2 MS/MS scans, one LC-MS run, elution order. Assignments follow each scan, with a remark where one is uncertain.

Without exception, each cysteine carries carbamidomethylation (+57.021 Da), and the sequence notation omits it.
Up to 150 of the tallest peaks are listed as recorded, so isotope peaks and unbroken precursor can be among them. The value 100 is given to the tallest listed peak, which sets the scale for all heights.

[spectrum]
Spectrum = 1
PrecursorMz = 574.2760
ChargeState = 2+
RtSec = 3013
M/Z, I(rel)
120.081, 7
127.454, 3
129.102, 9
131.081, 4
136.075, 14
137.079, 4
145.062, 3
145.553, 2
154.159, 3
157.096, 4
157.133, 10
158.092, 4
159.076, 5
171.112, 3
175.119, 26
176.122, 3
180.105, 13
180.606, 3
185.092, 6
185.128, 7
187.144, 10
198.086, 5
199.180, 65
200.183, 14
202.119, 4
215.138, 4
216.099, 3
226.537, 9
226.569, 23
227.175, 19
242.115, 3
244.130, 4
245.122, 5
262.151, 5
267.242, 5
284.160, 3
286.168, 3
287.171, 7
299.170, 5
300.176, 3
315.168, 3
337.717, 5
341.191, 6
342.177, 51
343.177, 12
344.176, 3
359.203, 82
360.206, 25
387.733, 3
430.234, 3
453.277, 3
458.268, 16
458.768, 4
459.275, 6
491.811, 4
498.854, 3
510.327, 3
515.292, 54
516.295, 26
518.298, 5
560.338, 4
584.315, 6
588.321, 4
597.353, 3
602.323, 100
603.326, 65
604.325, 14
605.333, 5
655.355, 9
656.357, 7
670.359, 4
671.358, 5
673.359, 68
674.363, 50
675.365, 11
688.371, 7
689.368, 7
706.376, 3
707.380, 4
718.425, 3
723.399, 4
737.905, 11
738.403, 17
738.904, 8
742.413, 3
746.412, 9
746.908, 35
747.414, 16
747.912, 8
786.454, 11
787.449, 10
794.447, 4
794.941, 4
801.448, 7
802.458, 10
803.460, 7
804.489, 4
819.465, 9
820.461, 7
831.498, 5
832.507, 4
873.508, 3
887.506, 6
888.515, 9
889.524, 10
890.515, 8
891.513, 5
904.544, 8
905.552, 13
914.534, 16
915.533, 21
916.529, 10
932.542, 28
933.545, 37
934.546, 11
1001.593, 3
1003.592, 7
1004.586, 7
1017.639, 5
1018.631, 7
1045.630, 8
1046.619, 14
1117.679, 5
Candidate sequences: none found
Neutral mass: 1146.537 Da

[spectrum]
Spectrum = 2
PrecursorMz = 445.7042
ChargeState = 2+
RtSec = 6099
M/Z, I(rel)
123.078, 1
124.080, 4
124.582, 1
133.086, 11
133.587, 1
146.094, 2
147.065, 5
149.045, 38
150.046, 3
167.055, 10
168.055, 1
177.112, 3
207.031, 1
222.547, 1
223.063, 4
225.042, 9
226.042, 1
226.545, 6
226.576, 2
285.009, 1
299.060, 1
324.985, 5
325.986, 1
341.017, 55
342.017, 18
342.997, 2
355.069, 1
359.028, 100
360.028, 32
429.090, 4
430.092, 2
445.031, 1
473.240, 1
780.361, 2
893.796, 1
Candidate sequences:
* SICGDNPK - 45%
* something else - 55%
Neutral mass: 889.394 Da
Labelled peaks:
ion	m/z
y4	473.240

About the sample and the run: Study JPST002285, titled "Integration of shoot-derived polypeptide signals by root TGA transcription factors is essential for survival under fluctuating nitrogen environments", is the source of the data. Sample origin: Arabidopsis thaliana. Co-immunoprecipitation proteomics from Arabidopsis analysed on an Orbitrap Exploris 480. Peptides were produced with trypsin as the protease. Instrument: Orbitrap Exploris 480; fragmentation: HCD.